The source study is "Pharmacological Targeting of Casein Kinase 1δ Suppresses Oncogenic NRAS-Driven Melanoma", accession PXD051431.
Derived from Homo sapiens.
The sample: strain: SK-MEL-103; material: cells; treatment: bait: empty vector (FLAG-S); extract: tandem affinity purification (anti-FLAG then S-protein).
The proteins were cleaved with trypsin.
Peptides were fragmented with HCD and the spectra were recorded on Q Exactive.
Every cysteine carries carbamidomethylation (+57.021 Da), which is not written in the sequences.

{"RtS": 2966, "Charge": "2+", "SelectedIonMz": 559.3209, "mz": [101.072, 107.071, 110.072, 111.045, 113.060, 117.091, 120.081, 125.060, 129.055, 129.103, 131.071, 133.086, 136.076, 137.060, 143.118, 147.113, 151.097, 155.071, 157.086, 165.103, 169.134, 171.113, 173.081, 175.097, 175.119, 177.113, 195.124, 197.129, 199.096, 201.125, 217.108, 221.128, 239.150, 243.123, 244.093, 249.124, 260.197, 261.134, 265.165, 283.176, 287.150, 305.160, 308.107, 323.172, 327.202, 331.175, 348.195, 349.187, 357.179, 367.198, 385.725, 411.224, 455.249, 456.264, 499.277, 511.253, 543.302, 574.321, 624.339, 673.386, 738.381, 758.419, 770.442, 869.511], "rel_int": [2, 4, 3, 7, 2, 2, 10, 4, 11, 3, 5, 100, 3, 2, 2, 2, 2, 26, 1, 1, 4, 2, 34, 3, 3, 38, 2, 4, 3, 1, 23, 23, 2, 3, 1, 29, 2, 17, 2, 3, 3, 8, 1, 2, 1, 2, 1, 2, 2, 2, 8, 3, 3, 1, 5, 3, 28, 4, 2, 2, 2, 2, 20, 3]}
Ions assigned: 249.12 b2; 221.13 a2; 770.44 y7; 120.08 imm. F; 385.73 y7(2+); 574.32 y5; 869.51 y8; 511.25 internal PVANE; 129.10 y1-H2O; 673.39 y6; 624.34 internal PVANEL; 147.11 y1; 260.20 y2; 357.18 internal NEL; 348.20 b3
Possible identities:
1. TFVPVANELK [very high, 99%]
Modified residues: none
Formula: C52H84N12O15
Theoretical neutral mass: 1116.6179 Da
Mass error: +8.3 ppm
Bonds covered: 6 of 9
Species: Homo sapiens
Precursor neutral mass: 1116.627 Da